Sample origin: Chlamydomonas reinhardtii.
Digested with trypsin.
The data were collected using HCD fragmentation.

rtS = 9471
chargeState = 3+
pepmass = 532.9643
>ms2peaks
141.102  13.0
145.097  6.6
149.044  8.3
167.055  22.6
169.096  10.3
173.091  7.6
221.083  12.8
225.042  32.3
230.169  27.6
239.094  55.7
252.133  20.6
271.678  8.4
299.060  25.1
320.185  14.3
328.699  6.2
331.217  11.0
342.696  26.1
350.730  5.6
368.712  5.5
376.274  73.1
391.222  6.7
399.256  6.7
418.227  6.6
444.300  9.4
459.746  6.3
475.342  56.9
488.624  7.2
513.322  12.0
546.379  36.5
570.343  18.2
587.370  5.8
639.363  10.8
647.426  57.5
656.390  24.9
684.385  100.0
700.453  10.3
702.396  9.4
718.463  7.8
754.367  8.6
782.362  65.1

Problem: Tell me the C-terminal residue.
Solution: Lysine (K).

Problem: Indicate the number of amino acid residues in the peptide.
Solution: Residue count: 11.

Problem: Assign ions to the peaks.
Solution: y1 376.274, y2 475.342, y3 546.379, y4 647.426, y5 718.463, b1 331.217, b2 444.300, b5 782.362, y5-H2O 700.453, y5-H2O++ 350.730, y6-H2O++ 399.256, b3-H3PO4 513.322, b4-H3PO4 570.343, b5-H3PO4 684.385, a5 754.367, PA-CO internal 141.102, AT-CO internal 145.097, PA internal 169.096, AT internal 173.091, tag ion 230.169

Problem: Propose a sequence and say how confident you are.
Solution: (tmt)-TLS(ph)GNPATAVK(tmt), near certain